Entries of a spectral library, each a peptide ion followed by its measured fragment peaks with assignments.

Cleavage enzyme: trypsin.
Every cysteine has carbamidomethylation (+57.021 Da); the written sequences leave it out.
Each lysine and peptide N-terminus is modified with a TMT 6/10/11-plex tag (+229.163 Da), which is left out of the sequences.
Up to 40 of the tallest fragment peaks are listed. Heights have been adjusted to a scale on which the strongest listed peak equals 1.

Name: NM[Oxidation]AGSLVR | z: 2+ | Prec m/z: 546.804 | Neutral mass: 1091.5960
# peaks
110.071 <0.14>
116.071 <0.29>
136.075 <0.33>
155.081 <0.07>
158.081 <0.05>
158.092 <0.09> y1-NH3
167.092 <0.05>
172.108 <0.06>
175.119 <0.34> y1
178.053 <0.05>
199.107 <0.10>
214.507 <0.09>
230.170 <0.27> tag ion
242.113 <0.05>
248.180 <0.10>
250.018 <0.05>
256.128 <0.09>
257.160 <0.04> y2-NH3
316.217 <0.21> a1
344.212 <0.09> b1
353.181 <0.08>
376.275 <0.14>
447.310 <0.05>
460.259 <0.05>
479.287 <0.14>
506.293 <0.05>
514.805 <1.00> precursor-CH4SO++
539.293 <0.05>
555.306 <0.05> b4-CH4SO
600.345 <0.06>
602.358 <0.05> y6
624.328 <0.06>
642.339 <0.19> b5-CH4SO
685.397 <0.07> y7-CH4SO
706.337 <0.05> b5
737.413 <0.04>
755.421 <0.14> b6-CH4SO
799.440 <0.07>
871.479 <0.28>
874.484 <0.07>
Conf.: confident